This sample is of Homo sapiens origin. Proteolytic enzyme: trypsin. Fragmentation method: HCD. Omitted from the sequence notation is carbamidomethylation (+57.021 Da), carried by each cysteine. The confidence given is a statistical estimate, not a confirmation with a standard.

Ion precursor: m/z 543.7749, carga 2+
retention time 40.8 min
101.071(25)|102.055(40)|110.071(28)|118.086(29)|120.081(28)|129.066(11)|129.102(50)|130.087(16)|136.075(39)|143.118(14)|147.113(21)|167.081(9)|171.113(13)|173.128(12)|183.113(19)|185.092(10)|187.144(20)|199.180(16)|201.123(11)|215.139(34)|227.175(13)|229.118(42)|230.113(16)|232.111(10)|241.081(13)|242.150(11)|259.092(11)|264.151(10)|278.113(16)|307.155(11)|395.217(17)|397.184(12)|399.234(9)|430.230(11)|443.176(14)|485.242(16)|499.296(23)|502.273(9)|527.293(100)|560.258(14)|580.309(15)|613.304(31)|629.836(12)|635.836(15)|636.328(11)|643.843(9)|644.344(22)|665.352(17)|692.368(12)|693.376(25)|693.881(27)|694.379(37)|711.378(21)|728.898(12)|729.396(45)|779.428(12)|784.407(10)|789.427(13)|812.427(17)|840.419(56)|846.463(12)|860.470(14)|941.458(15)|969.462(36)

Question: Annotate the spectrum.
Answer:
m/z 118.086: y1 +V
m/z 560.258: y5
m/z 399.234: b3 +REL
m/z 527.293: b4 +Q
m/z 264.151: b4++
m/z 711.378: b6 +PS
m/z 840.419: b7 +E
m/z 969.462: b8 +E
m/z 229.118: y2-H2O
m/z 499.296: a4
m/z 812.427: a7
m/z 443.176: internal-PSEE
m/z 101.071: imm. Q
m/z 102.055: imm. E

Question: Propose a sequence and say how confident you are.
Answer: RELQPSEEV - 98%

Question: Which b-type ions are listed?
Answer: b3, b4, b6, b7 and b8.

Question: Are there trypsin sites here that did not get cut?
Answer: After R1; 1 in total.

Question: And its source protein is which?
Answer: NADH dehydrogenase [ubiquinone] 1 beta subcomplex subunit 1 (NDUFB1, O75438), residues 47 to 55.

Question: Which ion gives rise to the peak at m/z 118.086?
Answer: The ion at m/z 118.086 is y1, corresponding to the last residue (V), charge 1+.